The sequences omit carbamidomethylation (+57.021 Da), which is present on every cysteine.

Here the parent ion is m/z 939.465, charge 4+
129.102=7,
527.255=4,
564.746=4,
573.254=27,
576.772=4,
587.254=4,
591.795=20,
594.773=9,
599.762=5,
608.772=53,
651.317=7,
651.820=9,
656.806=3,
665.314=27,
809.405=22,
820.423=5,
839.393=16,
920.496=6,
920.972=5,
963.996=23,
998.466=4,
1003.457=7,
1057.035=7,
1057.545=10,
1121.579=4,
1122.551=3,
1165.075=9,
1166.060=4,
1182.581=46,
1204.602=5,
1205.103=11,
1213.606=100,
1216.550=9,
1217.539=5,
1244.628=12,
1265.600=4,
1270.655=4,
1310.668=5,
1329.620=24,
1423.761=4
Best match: KHNLFEDNM(ox)ALPSESVSSLTDLKPPTGSNQASPAR
Confidence in the match: good
Modified residues: oxidation on M9; Chemical formula: C159H256N46O57S; Share of listed intensity explained: 79%; Backbone bonds with an ion: 11 of 34; From protein: Protein Niban 1 (NIBAN1, Q9BZQ8); Measured neutral mass: 3753.831 Da; Order taken from the database: K1-N8, S13-E14, S15-V16, S17-L19, T20-D21, P24-R35
Peak annotations: 1182.581: y12 | 591.795: y12++ | 1310.668: y13 +K | 1423.761: y14 +L | 820.423: y16++ +TD | 963.996: y19++ +SSL | 1057.035: y21++ +SV | 1165.075: y23++ +SE | 1213.606: y24++ +P | 809.405: y24+++ | 998.466: b8 | 573.254: b9++ +M(ox) | 1216.550: b10 +A | 608.772: b10++ | 1329.620: b11 +L | 665.314: b11++ | 1204.602: y24-H2O++ | 1205.103: y24-NH3++ | 564.746: b9-NH3++ | 599.762: b10-H2O++ | 656.806: b11-NH3++ | 1057.545: y21++ isotope

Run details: Sample: Homo sapiens. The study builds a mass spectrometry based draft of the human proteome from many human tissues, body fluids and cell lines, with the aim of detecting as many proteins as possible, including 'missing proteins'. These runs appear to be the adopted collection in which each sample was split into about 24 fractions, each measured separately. Proteolysis was carried out with trypsin. Tandem mass spectra were obtained by HCD.